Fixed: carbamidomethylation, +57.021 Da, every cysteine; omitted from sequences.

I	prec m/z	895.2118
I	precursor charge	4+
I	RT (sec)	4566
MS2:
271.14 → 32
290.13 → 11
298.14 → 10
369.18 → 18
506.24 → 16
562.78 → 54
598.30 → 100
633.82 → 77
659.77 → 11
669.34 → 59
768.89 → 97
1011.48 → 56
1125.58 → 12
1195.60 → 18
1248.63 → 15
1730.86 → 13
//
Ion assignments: 290.13: y3 +AAE | 1248.63: y11 | 1011.48: b10 | 1195.60: b12 +LA | 1730.86: y35-H2O(2+)
Best candidate: VPYYTTSAGALAAAQAIAGAPAEALDVRPLQSYAAE
Probability correct: 0.60
Observed mass: 3576.818 Da

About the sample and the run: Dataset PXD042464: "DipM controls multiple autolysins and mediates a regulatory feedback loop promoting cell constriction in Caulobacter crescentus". Material from Caulobacter vibrioides was analysed. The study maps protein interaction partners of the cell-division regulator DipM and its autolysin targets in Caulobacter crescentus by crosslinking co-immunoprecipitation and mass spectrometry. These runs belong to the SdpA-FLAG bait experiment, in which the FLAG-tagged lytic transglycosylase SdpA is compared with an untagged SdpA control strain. The sample: strain: NA1000 derivative; material: cells; extract: anti-FLAG co-immunoprecipitation after formaldehyde crosslinking. Peptides were produced with trypsin as the protease. The mass spectrometer used was Q Exactive Plus, with HCD as the fragmentation method.